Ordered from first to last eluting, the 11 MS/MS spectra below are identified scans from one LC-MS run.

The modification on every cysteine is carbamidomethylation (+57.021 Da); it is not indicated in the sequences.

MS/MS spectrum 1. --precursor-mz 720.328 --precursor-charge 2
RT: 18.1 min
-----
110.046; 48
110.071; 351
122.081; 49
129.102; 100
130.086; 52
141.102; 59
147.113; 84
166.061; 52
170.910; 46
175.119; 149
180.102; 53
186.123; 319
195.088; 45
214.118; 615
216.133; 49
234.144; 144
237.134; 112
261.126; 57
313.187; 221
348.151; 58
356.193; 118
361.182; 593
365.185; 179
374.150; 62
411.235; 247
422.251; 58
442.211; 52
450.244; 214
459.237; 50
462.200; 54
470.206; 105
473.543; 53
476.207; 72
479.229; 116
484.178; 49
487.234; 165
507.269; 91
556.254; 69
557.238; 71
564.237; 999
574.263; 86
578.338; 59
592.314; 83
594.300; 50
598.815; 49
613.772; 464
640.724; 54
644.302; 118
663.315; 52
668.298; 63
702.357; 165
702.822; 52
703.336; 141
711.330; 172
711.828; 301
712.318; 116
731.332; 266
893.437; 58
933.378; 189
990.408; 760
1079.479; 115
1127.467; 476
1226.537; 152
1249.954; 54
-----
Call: NVVHGSDSPAN(deam)GER - 99%
Mods: deamidation on N11
Cleavages seen: 11 of 13
Interpreted peaks:
immonium H 110.07
y1 175.12
a2 186.12
internal HG 195.09
b2 214.12
internal VH 237.13
b3 313.19
y3 361.18
a4 422.25
b4 450.24
y4 476.21
b5 507.27
y11^2 564.24
b6 594.30
y12^2 613.77
y6 644.30
y13^2 663.32
precursor-H2O^2 711.33
y7 731.33
y9 933.38
y10 990.41
b11 1079.48
y11 1127.47
y12 1226.54

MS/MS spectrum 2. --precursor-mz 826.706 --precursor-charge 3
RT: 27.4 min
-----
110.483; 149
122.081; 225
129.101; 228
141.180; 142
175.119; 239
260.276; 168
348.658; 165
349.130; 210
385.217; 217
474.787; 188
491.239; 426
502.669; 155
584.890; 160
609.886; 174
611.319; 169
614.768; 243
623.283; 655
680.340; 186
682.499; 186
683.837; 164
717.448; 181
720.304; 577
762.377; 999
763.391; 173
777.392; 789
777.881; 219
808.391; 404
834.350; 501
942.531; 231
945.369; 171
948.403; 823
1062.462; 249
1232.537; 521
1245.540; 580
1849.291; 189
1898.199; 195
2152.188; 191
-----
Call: KQQATTSSGNNDPSLNNGGDGCVR via the M+1 peak - 90%
Mods: only the fixed ones
Cleavages seen: 7 of 23
Interpreted peaks:
y1 175.12
b3 385.22
y4 491.24
y12-NH3^2 614.77
y12^2 623.28
y7 720.30
y8 834.35
y9 948.40
b12 1232.54
y12 1245.54

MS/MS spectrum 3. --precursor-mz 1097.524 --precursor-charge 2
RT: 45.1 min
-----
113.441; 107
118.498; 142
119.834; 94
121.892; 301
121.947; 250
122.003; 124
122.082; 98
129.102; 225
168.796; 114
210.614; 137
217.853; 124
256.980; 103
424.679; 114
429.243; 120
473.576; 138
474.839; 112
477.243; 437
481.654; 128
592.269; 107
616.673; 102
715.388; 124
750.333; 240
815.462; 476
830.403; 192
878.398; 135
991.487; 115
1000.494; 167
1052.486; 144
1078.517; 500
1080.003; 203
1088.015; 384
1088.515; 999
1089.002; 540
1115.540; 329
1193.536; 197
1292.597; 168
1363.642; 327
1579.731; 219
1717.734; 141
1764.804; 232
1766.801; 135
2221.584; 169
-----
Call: KNSVGQTDAVDSLQSADSTNR via the M+1 peak - 99%
Mods: none
Cleavages seen: 11 of 20
Interpreted peaks:
b4 429.24
y4 477.24
y5 592.27
y7 750.33
b8 830.40
y8 878.40
y9 991.49
b10 1000.49
y10 1078.52
precursor-H2O^2 1088.02
precursor-NH3^2 1088.52
b11 1115.54
y11 1193.54
y12 1292.60
y13 1363.64
y15 1579.73
y17 1764.80

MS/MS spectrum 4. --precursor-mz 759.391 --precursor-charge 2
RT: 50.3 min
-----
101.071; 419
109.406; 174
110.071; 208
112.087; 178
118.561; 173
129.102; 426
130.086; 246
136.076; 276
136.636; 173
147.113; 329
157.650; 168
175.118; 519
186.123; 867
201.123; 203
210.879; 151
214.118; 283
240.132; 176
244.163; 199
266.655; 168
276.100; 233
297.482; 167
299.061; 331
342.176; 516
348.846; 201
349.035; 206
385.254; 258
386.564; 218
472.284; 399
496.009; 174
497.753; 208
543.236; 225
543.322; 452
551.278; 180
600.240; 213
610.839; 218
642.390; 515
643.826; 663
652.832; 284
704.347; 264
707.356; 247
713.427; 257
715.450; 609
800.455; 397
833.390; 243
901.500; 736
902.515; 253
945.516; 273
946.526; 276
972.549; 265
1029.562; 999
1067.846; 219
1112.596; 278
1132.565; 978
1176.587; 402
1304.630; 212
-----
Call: NVQM(ox)GATSAVASPLR - 99%
Mods: oxidation on M4
Cleavages seen: 12 of 14
Interpreted peaks:
immonium Q 101.07
immonium R-NH3 112.09
y1 175.12
a2 186.12
b2 214.12
internal QM(ox) 276.10
b3 342.18
y3 385.25
y4 472.28
y5 543.32
b6-NH3 600.24
y6 642.39
y13-H2O^2 643.83
y13^2 652.83
y7 713.43
y8 800.46
y9 901.50
y10 972.55
y11 1029.56
y12-CH4SO 1112.60
y12 1176.59

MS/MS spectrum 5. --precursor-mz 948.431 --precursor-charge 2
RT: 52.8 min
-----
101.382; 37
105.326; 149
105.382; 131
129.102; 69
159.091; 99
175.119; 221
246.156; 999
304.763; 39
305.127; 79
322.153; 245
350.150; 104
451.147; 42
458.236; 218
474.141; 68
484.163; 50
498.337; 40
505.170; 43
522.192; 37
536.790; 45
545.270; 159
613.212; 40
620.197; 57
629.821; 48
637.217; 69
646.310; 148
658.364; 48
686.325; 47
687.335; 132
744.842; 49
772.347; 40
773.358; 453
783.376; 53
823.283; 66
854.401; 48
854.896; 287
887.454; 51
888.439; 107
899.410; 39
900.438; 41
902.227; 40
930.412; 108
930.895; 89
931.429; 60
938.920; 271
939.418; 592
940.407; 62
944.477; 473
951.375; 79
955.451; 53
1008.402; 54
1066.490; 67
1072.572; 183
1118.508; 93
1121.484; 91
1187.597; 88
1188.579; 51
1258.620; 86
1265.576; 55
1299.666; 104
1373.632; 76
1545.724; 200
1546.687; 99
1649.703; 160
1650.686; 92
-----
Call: WYGDDADKGIQTSPDAR via the M+1 peak - 99%
Mods: none
Cleavages seen: 15 of 16
Interpreted peaks:
immonium W 159.09
y1 175.12
y2 246.16
a2 322.15
b2 350.15
internal YGDD 451.15
y4 458.24
b4 522.19
y10^2 536.79
y5 545.27
y12^2 629.82
b5 637.22
y6 646.31
y13^2 687.34
y14^2 744.84
y15^2 773.36
b7 823.28
y16^2 854.90
y8 887.45
precursor-H2O^2 938.92
precursor-NH3^2 939.42
y9 944.48
b8 951.38
b9 1008.40
y10 1072.57
b10 1121.48
y11 1187.60
y12 1258.62
y15 1545.72
b15 1649.70

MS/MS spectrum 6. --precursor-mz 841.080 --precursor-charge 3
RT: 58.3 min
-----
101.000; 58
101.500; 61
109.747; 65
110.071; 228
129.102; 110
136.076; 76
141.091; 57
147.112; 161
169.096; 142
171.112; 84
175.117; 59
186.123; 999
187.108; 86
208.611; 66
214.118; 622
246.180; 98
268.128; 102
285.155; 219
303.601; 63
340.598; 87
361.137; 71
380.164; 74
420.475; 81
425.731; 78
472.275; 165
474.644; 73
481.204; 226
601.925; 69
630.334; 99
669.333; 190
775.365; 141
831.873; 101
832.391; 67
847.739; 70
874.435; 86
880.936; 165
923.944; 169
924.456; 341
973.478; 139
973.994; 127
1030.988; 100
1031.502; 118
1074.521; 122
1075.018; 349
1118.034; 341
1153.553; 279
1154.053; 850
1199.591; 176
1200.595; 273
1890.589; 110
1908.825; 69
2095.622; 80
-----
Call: NVASSDVSSSNSGERGELLGTPEVK via the M+2 peak - 90%
Mods: none
Cleavages seen: 9 of 24
Interpreted peaks:
y1-H2O 129.10
y1 147.11
internal VS-H2O 169.10
internal VA 171.11
a2 186.12
internal VS 187.11
b2 214.12
y2 246.18
b3-NH3 268.13
b3 285.16
y4 472.28
y6 630.33
y18^2 923.94
y19^2 973.48
y21^2 1074.52
y21^2 iso1 1075.02
y22^2 1118.03
y23^2 1153.55
y23^2 iso1 1154.05

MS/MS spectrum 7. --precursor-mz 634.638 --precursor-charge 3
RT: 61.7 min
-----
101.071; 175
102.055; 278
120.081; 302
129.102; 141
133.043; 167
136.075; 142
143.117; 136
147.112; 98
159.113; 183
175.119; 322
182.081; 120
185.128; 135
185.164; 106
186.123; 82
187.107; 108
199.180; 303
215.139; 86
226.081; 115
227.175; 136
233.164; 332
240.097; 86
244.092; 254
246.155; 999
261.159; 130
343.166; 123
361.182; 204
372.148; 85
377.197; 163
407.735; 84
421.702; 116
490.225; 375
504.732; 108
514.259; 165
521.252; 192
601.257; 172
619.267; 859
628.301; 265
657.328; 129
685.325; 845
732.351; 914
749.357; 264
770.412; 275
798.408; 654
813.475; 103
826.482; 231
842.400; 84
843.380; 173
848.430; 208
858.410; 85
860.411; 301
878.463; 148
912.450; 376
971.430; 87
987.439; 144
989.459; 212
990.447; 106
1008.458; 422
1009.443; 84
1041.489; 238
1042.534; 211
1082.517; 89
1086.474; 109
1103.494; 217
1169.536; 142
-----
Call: DREINGLNEQLEEDAR via the M+1 peak - 99%
Mods: none
Cleavages seen: 12 of 15
Interpreted peaks:
immonium Q 101.07
immonium E 102.06
y1 175.12
internal NE-H2O 226.08
internal NE 244.09
y2 246.16
b6^2 343.17
y3 361.18
internal NEQ 372.15
y7-H2O^2 421.70
y4 490.23
b4 514.26
b9^2 521.25
y5-H2O 601.26
y5 619.27
b5 628.30
a6 657.33
b6 685.33
y6 732.35
a7 770.41
b7 798.41
y7-H2O 842.40
y7-NH3 843.38
y7 860.41
b8 912.45
y8 989.46
b9 1041.49
y9-NH3 1086.47
y9 1103.49

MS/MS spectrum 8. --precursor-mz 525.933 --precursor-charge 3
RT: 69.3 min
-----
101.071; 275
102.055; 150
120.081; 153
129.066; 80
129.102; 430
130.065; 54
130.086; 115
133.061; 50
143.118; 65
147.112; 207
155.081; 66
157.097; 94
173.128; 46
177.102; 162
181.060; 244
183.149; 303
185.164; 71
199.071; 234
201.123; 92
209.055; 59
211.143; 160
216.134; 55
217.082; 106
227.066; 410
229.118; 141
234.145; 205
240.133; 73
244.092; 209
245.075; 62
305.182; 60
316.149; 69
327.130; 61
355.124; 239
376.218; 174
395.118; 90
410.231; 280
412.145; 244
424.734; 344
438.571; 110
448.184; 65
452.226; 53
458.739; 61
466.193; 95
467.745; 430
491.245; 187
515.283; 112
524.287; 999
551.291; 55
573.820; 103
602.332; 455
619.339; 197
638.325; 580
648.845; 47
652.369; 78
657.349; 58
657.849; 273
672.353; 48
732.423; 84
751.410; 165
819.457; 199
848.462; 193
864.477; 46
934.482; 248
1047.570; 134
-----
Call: EDQGVLDSLKDAASK - 99%
Mods: none
Cleavages seen: 13 of 14
Interpreted peaks:
immonium Q 101.07
a1 102.06
y1-H2O 129.10
y1-NH3 130.09
y1 147.11
internal GV 157.10
internal SL-CO 173.13
internal SL 201.12
y2-H2O 216.13
a2 217.08
b2-H2O 227.07
internal LD 229.12
y2 234.15
internal DQ 244.09
b2 245.08
y3 305.18
internal LDS 316.15
b3-H2O 355.12
y4 376.22
y8^2 410.23
b4-H2O 412.15
y9-H2O^2 458.74
y9^2 467.75
y5 491.25
y10-H2O^2 515.28
y10^2 524.29
y11^2 573.82
y12^2 602.33
y6 619.34
y13-H2O^2 657.35
y13-NH3^2 657.85
y7 732.42
y8 819.46
y9 934.48
y10 1047.57

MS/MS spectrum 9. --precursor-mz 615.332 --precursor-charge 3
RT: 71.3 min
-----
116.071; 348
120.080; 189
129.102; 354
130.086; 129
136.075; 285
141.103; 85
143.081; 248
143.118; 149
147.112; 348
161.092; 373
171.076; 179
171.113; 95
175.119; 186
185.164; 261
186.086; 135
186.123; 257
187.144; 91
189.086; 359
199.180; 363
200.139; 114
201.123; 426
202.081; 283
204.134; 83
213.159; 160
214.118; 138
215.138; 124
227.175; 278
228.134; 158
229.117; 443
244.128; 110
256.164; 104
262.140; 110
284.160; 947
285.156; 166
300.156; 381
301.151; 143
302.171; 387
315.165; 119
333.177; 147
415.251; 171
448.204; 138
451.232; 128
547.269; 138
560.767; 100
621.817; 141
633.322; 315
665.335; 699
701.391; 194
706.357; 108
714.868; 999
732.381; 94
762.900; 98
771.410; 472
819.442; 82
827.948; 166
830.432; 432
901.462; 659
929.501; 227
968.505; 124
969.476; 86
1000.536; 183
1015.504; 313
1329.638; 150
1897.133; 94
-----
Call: STLLVSNLNPEKVDADK via the M+1 peak - 99%
Mods: none
Cleavages seen: 12 of 16
Interpreted peaks:
y1-H2O 129.10
y1-NH3 130.09
y1 147.11
a2 161.09
b2-H2O 171.08
internal LV-CO 185.16
internal TL-CO 187.14
b2 189.09
internal LL-CO 199.18
internal NL-CO 200.14
internal SN 202.08
internal LV 213.16
internal TL 215.14
internal LL 227.18
internal NL 228.13
y2-H2O 244.13
y2 262.14
b3-H2O 284.16
internal VSN 301.15
b3 302.17
y3-H2O 315.17
y3 333.18
b4 415.25
y4 448.20
y8^2 451.23
y5 547.27
y11^2 621.82
y12^2 665.34
y13-NH3^2 706.36
y13^2 714.87
y14-NH3^2 762.90
y14^2 771.41
y15-NH3^2 819.44
y15^2 827.95
y8 901.46
y9 1015.50

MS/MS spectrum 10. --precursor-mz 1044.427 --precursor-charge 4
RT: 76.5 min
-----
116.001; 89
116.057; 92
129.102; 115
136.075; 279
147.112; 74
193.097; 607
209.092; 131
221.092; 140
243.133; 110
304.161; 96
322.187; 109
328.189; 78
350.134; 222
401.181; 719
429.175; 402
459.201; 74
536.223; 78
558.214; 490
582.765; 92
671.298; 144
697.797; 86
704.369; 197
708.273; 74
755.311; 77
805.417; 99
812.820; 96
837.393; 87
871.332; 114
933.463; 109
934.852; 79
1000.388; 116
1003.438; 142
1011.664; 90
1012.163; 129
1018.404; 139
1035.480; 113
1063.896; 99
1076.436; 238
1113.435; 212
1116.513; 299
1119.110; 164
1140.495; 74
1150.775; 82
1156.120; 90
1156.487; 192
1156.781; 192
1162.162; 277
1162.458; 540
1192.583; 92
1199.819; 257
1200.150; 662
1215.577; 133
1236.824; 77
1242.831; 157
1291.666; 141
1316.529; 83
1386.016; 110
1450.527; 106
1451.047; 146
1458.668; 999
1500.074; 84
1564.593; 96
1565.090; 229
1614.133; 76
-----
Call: EPGYELEQVEVEEEEEKEEEDDDDDSDREETNWK via the M+2 peak - 85%
Mods: none
Cleavages seen: 16 of 33
Interpreted peaks:
y1-H2O 129.10
immonium Y 136.08
y1 147.11
b2-H2O 209.09
internal GYE 350.13
b4-H2O 429.18
b5-H2O 558.21
y9^2 582.77
b6-H2O 671.30
y11^2 697.80
y12^2 755.31
y13^2 812.82
y15^2 934.85
y24^3 1000.39
y33^4 1011.66
y17^2 1063.90
y26^3 1076.44
y27^3 1119.11
b10-H2O 1156.49
y29^3 1199.82
y29^3 iso1 1200.15
b31^3 1242.83
y22^2 1386.02
y23^2 1450.53
y24^2 1500.07
y25^2 1564.59
y25^2 iso1 1565.09
y26^2 1614.13

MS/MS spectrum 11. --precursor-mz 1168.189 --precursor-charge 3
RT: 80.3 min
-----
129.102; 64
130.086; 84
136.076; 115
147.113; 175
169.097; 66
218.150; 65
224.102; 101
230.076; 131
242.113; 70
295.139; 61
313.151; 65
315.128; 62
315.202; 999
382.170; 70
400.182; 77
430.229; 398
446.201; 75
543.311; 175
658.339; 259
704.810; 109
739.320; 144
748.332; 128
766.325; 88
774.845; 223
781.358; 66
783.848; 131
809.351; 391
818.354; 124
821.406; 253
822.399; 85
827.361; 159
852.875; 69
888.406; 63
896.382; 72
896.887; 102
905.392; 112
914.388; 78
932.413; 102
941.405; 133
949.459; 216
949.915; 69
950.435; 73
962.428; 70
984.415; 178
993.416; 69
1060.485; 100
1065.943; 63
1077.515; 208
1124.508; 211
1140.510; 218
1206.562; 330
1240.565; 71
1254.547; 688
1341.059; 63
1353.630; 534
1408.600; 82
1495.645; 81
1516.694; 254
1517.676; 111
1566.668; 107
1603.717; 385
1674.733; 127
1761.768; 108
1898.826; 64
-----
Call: NDGGGSALHPAYNPGSASSSASYFEQQYDLDPAK via the M+1 peak - 99%
Mods: none
Cleavages seen: 23 of 33
Interpreted peaks:
y1-H2O 129.10
y1-NH3 130.09
immonium Y 136.08
y1 147.11
internal PA 169.10
y2 218.15
internal PGS-H2O 224.10
b2 230.08
internal PGS 242.11
internal PGSA 313.15
y3 315.20
internal PGSAS 400.18
y4 430.23
internal PAYN 446.20
y5 543.31
y6 658.34
b15^2 704.81
b16-H2O^2 739.32
b16^2 748.33
b17-H2O^2 774.85
a9 781.36
b17^2 783.85
b9 809.35
b18-H2O^2 818.35
y7 821.41
b18^2 827.36
b10-H2O 888.41
b20-H2O^2 905.39
b20^2 914.39
b21-NH3^2 941.41
y8 949.46
b21^2 949.92
b22-H2O^2 984.42
b22^2 993.42
y9-NH3 1060.49
b23-H2O^2 1065.94
y9 1077.52
y21^2 1124.51
b12 1140.51
y10 1206.56
b13 1254.55
b27^2 1341.06
y11 1353.63
b15 1408.60
b16 1495.65
y12 1516.69
b17 1566.67
y13 1603.72
y14 1674.73
y15 1761.77
b21 1898.83

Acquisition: Sample from Marchantia polymorpha. The sample: run type: fraction series; material: thallus with rhizoids; pooled conditions: Tak-1, Tak-2, Mpfer-1, Mpmri-1; extract: strong cation exchange fractionation; fraction: SCX fraction 6. The enzyme used for digestion was trypsin. Fragment spectra were generated by HCD and measured on Q Exactive Plus.